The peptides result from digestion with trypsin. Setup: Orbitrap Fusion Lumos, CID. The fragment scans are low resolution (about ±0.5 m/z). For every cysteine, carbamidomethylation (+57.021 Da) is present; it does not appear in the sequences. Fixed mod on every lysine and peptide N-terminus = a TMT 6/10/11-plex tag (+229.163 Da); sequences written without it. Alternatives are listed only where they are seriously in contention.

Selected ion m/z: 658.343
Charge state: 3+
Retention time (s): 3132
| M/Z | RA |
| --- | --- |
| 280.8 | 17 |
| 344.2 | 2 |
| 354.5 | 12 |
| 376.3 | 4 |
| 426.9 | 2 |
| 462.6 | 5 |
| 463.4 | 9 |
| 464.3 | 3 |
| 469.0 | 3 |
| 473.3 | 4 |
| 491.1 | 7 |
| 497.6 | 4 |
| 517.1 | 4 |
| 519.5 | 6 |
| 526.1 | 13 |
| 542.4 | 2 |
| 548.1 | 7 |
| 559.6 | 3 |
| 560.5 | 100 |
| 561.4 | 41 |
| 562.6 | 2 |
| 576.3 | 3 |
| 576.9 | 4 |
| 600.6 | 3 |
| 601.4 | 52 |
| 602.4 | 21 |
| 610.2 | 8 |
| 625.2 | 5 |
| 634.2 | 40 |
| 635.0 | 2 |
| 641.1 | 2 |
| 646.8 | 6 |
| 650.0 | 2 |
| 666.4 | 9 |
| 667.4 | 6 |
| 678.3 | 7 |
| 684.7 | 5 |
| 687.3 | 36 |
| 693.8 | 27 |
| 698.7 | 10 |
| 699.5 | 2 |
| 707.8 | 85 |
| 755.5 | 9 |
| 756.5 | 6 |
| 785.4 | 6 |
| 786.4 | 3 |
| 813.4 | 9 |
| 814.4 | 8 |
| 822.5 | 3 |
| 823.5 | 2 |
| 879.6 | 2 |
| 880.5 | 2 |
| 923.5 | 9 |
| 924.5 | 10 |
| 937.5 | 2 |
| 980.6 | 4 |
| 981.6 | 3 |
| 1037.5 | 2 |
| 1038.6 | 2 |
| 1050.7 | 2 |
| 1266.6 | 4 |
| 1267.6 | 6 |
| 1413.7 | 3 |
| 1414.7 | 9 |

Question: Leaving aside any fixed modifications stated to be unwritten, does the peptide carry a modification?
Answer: No, none.

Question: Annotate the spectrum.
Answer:
- 376.3: y(1)
- 463.4: y(2)
- 560.5: y(3)
- 280.8: y(3)++
- 354.5: y(4)++
- 822.5: y(5)
- 879.6: y(6)
- 469.0: y(7)++
- 497.6: y(8)++
- 1050.7: y(9)
- 526.1: y(9)++
- 687.3: y(13)++
- 473.3: b(2)
- 601.4: b(3)
- 755.5: b(5)
- 923.5: b(7)
- 980.6: b(8)
- 1037.5: b(9)
- 519.5: b(9)++
- 548.1: b(10)++
- 576.3: b(11)++
- 1266.6: b(12)
- 634.2: b(12)++
- 1413.7: b(13)
- 707.8: b(13)++
- 542.4: y(3)-H2O
- 464.3: y(2) isotope
- 602.4: b(3) isotope

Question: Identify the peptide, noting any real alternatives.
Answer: DQQPGPAGGGGDFPSK (confidence 99%)

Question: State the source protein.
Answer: Isoform 5 of Splicing factor 1 (SF1, Q15637-5), residues 125 to 140.

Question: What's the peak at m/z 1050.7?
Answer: m/z 1050.7: y(9), the last 9 residues (GGGGDFPSK), charge 1+.

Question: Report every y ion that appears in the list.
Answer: y1, y2, y3, y4, y5, y6, y7, y8, y9 and y13.

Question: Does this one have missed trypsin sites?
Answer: None were missed.